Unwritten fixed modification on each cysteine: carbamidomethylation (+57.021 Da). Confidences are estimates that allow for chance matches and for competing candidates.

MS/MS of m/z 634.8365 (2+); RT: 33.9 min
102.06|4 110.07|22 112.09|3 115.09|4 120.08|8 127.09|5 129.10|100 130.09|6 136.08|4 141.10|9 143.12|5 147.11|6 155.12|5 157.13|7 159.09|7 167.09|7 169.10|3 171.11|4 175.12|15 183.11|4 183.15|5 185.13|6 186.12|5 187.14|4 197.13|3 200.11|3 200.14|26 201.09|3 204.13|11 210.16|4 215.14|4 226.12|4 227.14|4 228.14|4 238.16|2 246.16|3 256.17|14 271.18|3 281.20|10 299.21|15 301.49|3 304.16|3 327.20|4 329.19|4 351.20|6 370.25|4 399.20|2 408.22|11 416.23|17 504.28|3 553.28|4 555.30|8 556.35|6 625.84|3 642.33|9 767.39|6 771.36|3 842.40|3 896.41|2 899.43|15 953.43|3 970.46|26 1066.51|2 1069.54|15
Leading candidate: AKVAGAESFGFGK
Posterior probability: 99%
Also possible: none
Mods: none; Elemental formula: C58H89N15O17; Calculated mass: 1267.6561 Da; Precursor mass error: +1.9 ppm; Explained intensity: 57%; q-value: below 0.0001; Precursor neutral mass: 1267.658 Da; Order not shown by the fragments: A1-K2, A6-E7
Fragment matches:
ion	m/z
imm. E	102.06
imm. F	120.08
y1-H2O	129.10
y1-NH3	130.09
y1	147.11
b2-NH3	183.11
y2-H2O	186.12
b2	200.14
y2	204.13
int VAG	228.14
b3-H2O	281.20
b3	299.21
y3	351.20
b4	370.25
y4	408.22
y5	555.30
y6	642.33
y8	842.40
y9	899.43
y10-NH3	953.43
y10	970.46
y11	1069.54

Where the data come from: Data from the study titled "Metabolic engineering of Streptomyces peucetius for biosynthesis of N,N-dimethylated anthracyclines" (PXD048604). The sample was sourced from Streptomyces peucetius subsp. caesius. Digest: trypsin. Instrument: Q Exactive HF, HCD.